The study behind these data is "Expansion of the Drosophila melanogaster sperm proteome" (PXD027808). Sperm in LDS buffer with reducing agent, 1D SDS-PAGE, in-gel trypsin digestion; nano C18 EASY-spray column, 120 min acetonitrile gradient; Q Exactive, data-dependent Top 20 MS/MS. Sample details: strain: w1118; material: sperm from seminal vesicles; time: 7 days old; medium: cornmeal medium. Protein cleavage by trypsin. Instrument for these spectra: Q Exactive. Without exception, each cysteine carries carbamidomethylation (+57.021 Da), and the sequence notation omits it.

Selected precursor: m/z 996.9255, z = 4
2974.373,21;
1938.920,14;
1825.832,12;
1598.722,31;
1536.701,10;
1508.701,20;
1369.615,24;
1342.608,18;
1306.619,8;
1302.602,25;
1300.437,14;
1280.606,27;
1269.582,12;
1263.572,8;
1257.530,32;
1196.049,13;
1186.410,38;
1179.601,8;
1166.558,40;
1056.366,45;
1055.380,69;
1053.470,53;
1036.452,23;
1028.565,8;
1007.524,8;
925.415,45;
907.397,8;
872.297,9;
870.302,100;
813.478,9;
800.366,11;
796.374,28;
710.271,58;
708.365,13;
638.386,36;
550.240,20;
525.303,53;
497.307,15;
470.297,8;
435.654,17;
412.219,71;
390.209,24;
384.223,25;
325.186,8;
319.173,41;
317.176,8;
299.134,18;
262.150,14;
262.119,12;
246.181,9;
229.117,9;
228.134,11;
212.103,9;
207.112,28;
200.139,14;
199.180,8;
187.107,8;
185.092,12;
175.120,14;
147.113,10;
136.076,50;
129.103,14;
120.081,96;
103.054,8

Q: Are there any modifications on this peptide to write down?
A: No, nothing to report.

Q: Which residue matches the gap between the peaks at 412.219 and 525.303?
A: Measured gap 113.084 versus residue mass 113.084: a match to leucine or isoleucine (L/I).

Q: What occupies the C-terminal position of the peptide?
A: Arginine [R].

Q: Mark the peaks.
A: 120.081 [Imm-F] | 136.076 [Imm-Y] | 175.120 [y1] | 185.092 [b2] | 200.139 [int. NI-CO] | 212.103 [int. PN] | 228.134 [int. NI] | 229.117 [int. VE] | 262.119 [int. FN] | 262.150 [y2] | 299.134 [b3] | 319.173 [y3] | 325.186 [int. PNI] | 384.223 [a4] | 390.209 [y4] | 412.219 [b4] | 435.654 [y7++] | 497.307 [a5] | 525.303 [b5] | 550.240 [y5] | 638.386 [b6] | 710.271 [y6] | 870.302 [y7] | 1055.380 [y9] | 1508.701 [a14] | 1536.701 [b14]

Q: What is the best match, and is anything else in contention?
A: SPNIILSDTDMDYAVETAHFGLFFNMGQCCCAGSR
Confidence: 90%

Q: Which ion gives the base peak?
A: m/z: 870.302 | Ion: y7 | Description: the last 7 residues (CCCAGSR), charge 1+

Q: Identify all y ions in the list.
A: y1, y2, y3, y4, y5, y6, y7 and y9.

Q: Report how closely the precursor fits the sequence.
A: The error is -7.9 ppm, given a calculated m/z of 996.9334.